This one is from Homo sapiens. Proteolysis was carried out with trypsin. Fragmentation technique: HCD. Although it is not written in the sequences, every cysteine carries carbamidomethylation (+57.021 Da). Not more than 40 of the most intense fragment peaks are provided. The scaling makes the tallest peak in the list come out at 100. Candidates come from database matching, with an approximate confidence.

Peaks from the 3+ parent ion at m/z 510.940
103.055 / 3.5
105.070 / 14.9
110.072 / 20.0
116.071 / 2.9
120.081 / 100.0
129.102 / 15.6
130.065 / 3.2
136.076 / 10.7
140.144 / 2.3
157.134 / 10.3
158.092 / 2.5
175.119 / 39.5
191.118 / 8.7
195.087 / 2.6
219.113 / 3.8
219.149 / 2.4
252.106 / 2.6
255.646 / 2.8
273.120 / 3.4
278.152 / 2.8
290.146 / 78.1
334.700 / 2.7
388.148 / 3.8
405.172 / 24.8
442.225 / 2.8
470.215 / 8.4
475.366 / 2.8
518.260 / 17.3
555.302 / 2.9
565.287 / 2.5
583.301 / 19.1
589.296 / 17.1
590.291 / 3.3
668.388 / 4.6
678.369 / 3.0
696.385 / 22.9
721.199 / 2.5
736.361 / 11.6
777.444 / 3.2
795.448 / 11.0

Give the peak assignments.
110.07 = imm. H, 120.08 = imm. F, 158.09 = y1-NH3, 175.12 = y1, 191.12 = FA-CO internal, 195.09 = GH internal, 219.11 = FA internal, 273.12 = y2-NH3, 290.15 = y2, 388.15 = y3-NH3, 405.17 = y3, 470.22 = b5, 518.26 = y4, 555.30 = a6, 565.29 = b6-H2O, 583.30 = b6, 589.30 = y5, 668.39 = a7, 678.37 = b7-H2O, 696.39 = b7, 736.36 = y6, 777.44 = b8-H2O, 795.45 = b8

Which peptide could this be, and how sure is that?
#1 AGHGFLLVFAIN[Deamidated]DR	confident

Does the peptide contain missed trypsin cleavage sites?
No, none.